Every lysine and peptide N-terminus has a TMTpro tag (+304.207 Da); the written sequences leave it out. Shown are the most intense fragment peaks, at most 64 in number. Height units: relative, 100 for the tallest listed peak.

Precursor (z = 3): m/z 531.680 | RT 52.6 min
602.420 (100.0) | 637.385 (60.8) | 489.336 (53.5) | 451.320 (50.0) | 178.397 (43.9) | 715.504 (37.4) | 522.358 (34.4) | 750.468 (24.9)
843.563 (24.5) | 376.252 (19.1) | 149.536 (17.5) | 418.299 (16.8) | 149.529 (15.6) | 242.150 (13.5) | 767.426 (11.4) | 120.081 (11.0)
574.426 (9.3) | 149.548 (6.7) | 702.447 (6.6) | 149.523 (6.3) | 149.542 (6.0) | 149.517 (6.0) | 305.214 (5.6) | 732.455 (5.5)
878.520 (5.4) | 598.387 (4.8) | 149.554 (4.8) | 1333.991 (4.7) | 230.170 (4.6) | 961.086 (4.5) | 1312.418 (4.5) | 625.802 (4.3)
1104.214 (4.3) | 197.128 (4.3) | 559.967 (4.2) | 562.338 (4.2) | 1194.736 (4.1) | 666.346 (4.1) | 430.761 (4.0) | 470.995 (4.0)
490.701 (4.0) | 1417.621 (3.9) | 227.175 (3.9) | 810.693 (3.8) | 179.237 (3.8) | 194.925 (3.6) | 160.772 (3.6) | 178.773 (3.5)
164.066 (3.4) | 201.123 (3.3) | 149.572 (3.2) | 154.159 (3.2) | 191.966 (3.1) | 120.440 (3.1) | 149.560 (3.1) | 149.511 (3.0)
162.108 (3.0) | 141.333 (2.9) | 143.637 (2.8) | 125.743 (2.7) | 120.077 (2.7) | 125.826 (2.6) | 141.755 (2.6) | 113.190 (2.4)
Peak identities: y1 +K (451.320); y2 +A (522.358); y3 +D (637.385); y4 +I (750.468); y5 +Q (878.520); b1 +A (376.252); b2 +L (489.336); b3 +I (602.420); b4 +L (715.504); b5 +Q (843.563); y4-18 (732.455); y5-18^2+ (430.761); a3 (574.426); int. LI (227.175); int. LQ (242.150); tag ion (305.214)
Putative peptide: ALILQIDAK
Posterior probability: 0.99
Modifications: only the fixed ones | Backbone bonds with an ion: 8 of 8 | Protein match: General transcription and DNA repair factor IIH subunit TFB5 (TFB5, Q3E7C1) | Protein positions: 18-26 | Protein's organism: Saccharomyces cerevisiae | Precursor neutral mass: 1592.018 Da | Order not fixed by the main ion series: none

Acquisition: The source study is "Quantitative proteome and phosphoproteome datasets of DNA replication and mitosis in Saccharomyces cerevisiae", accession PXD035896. organism=Saccharomyces cerevisiae. Conditions of this sample: strain: W303; material: cells; genotype: wild type; medium: YEPD (yeast extract, peptone, glucose); method: TMT isobaric labelling. Proteins were subjected to digestion with trypsin. The fragments were produced by HCD.